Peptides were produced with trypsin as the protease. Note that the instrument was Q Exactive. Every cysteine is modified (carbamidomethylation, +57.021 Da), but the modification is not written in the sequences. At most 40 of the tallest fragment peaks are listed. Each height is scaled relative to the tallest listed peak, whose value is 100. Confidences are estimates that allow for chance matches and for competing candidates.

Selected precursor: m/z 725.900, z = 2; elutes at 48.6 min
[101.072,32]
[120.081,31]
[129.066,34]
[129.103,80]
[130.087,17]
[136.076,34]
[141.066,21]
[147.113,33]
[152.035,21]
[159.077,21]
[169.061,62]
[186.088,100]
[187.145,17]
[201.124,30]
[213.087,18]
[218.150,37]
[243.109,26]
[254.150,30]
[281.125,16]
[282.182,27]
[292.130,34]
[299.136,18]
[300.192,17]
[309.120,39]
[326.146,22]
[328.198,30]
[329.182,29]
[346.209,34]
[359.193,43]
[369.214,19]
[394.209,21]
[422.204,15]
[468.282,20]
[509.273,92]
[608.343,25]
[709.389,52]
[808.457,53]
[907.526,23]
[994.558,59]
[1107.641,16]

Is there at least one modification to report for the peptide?
No, nothing to report.

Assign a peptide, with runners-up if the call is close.
GQGTLSVVTVYQAK
Match confidence: high, 99%

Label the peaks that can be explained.
101.07: immonium Q | 129.10: y1-H2O | 130.09: y1-NH3 | 136.08: immonium Y | 141.07: internal-GT-H2O | 147.11: y1 | 159.08: internal-GT | 169.06: b2-NH3 | 186.09: b2 | 201.12: y2-NH3 | 218.15: y2 | 243.11: b3 | 282.18: internal-LSV-H2O | 292.13: internal-YQ | 300.19: internal-LSV | 326.15: b4-H2O | 328.20: y3-H2O | 329.18: y3-NH3 | 346.21: y3 | 359.19: internal-GTLS | 509.27: y4 | 608.34: y5 | 709.39: y6 | 808.46: y7 | 907.53: y8 | 994.56: y9 | 1107.64: y10

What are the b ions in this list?
b2 and b3.

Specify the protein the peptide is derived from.
Complement C3 (C3, F7BTW7), residues 1337 to 1350.

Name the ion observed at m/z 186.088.
The ion at m/z 186.088 is b2, corresponding to the first 2 residues (GQ), charge 1+.

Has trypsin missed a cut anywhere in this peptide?
No site was missed.